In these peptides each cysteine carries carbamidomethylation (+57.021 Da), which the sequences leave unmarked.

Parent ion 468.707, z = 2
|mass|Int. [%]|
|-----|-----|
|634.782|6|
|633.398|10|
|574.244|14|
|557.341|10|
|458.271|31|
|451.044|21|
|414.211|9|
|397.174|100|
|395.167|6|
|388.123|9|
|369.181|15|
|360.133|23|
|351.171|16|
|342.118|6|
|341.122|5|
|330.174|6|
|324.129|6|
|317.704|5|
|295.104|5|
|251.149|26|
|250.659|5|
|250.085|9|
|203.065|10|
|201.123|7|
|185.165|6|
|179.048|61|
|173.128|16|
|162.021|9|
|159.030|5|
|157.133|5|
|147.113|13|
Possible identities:
1. LHYCIAC, 98%
Modifications: only the fixed ones
Molecular formula: C40H61N11O11S2
Theoretical neutral mass: 935.3993 Da
Share of listed intensity explained: 25%
Organism: Caenorhabditis elegans
Measured neutral mass: 935.399 Da
Peptide ends: one end was not made by the enzyme
Residues whose order the peaks leave open: L1-H2
What each peak is: 179.048: y1, 250.085: y2, 251.149: b2, 414.211: b3, 574.244: b4

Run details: Origin (species): Caenorhabditis elegans. Conditions of this sample: material: whole worm lysate, RNA bait pulldown; time: gravid adult; medium: NGM plates with E. coli HB101. The protein sample was treated with trypsin for digestion. Run on Q Exactive. Where isotope peaks gave a fragment's charge, it was converted to its singly charged m/z.